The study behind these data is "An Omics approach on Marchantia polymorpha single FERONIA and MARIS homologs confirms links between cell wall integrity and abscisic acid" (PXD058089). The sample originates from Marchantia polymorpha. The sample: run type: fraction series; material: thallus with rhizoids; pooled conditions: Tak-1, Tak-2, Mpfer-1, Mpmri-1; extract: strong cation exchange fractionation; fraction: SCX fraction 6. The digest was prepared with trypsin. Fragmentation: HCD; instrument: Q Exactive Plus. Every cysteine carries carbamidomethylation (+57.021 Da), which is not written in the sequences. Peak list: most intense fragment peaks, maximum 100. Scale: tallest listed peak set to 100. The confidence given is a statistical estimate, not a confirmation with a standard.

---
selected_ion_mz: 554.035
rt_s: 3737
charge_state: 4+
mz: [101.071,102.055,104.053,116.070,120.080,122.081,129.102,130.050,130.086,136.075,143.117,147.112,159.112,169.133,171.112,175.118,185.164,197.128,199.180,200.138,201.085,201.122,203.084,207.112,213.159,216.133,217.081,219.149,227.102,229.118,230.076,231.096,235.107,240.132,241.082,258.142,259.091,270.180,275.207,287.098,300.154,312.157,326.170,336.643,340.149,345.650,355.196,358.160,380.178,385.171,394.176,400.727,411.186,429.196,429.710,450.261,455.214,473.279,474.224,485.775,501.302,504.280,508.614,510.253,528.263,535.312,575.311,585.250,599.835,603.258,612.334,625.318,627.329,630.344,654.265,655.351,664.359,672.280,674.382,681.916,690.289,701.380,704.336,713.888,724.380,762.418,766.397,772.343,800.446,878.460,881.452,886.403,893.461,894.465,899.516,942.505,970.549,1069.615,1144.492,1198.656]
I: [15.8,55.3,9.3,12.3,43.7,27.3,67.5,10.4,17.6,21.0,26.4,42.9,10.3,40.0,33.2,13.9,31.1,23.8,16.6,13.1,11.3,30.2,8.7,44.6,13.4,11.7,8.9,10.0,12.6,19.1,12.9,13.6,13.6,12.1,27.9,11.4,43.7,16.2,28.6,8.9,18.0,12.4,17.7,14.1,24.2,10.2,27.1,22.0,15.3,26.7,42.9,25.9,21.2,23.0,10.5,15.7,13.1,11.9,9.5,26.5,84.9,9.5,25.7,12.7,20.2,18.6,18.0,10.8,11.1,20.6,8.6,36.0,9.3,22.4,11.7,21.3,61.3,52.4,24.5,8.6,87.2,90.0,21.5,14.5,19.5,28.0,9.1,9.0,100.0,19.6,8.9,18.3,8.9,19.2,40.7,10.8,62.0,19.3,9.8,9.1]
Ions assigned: y1 = 147.112 | y2 = 275.207 | y4 = 501.302 | y5 = 630.344 | y6 = 701.380 | y7 = 800.446 | y7^2 = 400.727 | y8 = 899.516 | y8^2 = 450.261 | y9 = 970.549 | y9^2 = 485.775 | y10 = 1069.615 | y10^2 = 535.312 | y11 = 1198.656 | y11^2 = 599.835 | y12^2 = 664.359 | y13^2 = 713.888 | y14^2 = 762.418 | y14^3 = 508.614 | b2 = 216.133 | b4 = 474.224 | b5 = 603.258 | b6 = 690.289 | b6^2 = 345.650 | b7^2 = 394.176 | b8 = 886.403 | b10 = 1144.492 | y1-H2O = 129.102 | y1-NH3 = 130.086 | y5-H2O = 612.334 | y12-H2O^2 = 655.351 | b5-H2O = 585.250 | b6-H2O = 672.280 | b6-H2O^2 = 336.643 | b7-H2O^2 = 385.171 | int VA-CO = 143.117 | int PV-CO = 169.133 | int VA = 171.112 | int PV = 197.128 | int AE = 201.085 | int VE-CO = 201.122 | int ES = 217.081 | int EP = 227.102 | int VE = 229.118 | int EE-CO = 231.096 | int KE-H2O = 240.132 | int EE-H2O = 241.082 | int KE = 258.142 | int EE = 259.091 | int VAV = 270.180 | int EVA = 300.154 | int PVE = 326.170 | int VEE-H2O = 340.149 | int PEK = 355.196 | int VEE = 358.160 | int EEVA = 429.196 | int PVEE = 455.214 | int PVEEVA = 625.318 | imm(E) = 102.055
Hits:
- SKEEESPVEEVAVVAEPEKK [99%]
Formula: C95H157N23O37 | Matched intensity: 73% | Cleavages seen: 16 of 19 | Protein match: Nop domain-containing protein (AXG93_3105s1200, A0A176WKQ4) | Position in protein: 556-575 | Taxon: Marchantia polymorpha | Neutral mass: 2212.111 Da | Residues the ladder does not order: S1-K2, P17-E18